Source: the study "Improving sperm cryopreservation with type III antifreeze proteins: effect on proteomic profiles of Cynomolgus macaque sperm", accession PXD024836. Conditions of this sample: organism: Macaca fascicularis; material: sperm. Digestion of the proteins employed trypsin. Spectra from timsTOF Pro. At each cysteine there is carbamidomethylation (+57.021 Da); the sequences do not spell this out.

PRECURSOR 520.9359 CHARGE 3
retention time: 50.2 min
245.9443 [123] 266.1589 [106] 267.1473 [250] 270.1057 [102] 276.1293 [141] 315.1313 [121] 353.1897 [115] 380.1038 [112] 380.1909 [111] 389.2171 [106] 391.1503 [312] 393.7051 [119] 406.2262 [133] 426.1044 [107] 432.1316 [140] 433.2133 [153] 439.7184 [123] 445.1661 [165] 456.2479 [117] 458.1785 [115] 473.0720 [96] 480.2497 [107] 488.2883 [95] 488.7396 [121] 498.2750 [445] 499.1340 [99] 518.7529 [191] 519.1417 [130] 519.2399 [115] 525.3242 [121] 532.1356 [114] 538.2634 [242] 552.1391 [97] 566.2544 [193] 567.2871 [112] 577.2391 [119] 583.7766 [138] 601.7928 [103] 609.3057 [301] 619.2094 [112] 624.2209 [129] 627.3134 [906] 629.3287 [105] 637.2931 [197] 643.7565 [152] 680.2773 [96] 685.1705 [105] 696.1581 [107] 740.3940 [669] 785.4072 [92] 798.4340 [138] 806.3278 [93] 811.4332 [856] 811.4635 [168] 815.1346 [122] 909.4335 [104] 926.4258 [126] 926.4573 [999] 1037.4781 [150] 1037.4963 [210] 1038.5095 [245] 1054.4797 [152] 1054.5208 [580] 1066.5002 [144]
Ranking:
* LVFFQDAIEHVSR (prob. 99%)
Chemical formula: C72H109N19O20 | Mass error: -15.2 ppm | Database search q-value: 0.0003 | Precursor neutral mass: 1559.786 Da | Residues whose order the peaks leave open: L1-F4, H10-R13
Fragment matches:
- FQ internal, 276.1293
- IEH internal, 380.1909
- y7++, 406.2262
- y4+, 498.2750
- y9-H2O++, 518.7529
- y9-NH3++, 519.2399
- y5-H2O+, 609.3057
- y5+, 627.3134
- y6+, 740.3940
- y7+, 811.4332
- y8-NH3+, 909.4335
- y8+, 926.4573
- y9-NH3+, 1037.4963
- y9+, 1054.5208